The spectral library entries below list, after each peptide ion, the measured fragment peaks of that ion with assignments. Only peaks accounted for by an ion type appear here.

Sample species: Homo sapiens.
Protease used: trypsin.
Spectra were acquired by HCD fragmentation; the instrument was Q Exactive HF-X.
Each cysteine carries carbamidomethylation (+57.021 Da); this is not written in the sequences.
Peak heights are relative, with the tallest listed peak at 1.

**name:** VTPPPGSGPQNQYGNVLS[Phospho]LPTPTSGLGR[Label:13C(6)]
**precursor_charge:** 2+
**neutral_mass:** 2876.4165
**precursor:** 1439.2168
m/e	Height	label
201.125	0.01	b2
226.120	0.02	internal-PQ
238.162	0.03	y2
280.167	0.03	b3-H2O
351.245	0.01	y3
408.265	0.03	y4
436.220	0.02	internal-PPPGS
495.295	0.02	y5
693.399	0.10	y7
891.503	0.20	y9
1004.589	0.06	y10
1073.610	0.05	y11-H3PO4
1171.583	0.04	y11
1186.708	0.06	y12-H3PO4
1193.123	0.12	y24-H3PO4++
1241.653	0.14	y25-H3PO4++
1290.168	1.00	y26-H3PO4++
1323.641	0.01	b13
1330.139	0.03	y26-H2O++
1330.646	0.07	y26-NH3++
1339.158	0.24	y26++
1389.683	0.02	y27++
1456.819	0.03	y15-H3PO4
1494.701	0.01	b15
1575.741	0.03	b16-H2O
1619.877	0.02	y16-H3PO4
1688.842	0.03	b17-H2O
1689.842	0.04	b17-NH3
2144.105	0.02	y21-H3PO4
2385.224	0.03	y24-H3PO4
2483.230	0.02	y24
$$$$
Confidence in the match: almost certain

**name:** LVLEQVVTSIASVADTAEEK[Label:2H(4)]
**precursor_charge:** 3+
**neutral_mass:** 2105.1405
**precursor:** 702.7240
m/e	Height	label
201.124	0.10	internal-VT
213.160	0.51	b2
262.170	0.08	y2-H2O
280.182	0.16	y2
326.245	0.07	b3
357.176	0.07	internal-EQV
371.195	0.17	internal-LEQ
391.212	0.07	y3-H2O
409.227	0.10	y3
455.290	0.09	b4
470.263	0.16	internal-VLEQ
480.256	0.12	y4
581.308	0.28	y5
583.344	0.12	b5
682.417	0.35	b6
696.340	0.31	y6
749.356	0.08	y7-H2O
767.373	1.00	y7
781.485	0.21	b7
864.520	0.09	b8-H2O
866.442	0.26	y8
951.550	0.18	b9-H2O
953.475	0.68	y9
969.558	0.10	b9
1024.512	0.48	y10
1224.629	0.09	y12
$$$$
Confidence in the match: almost certain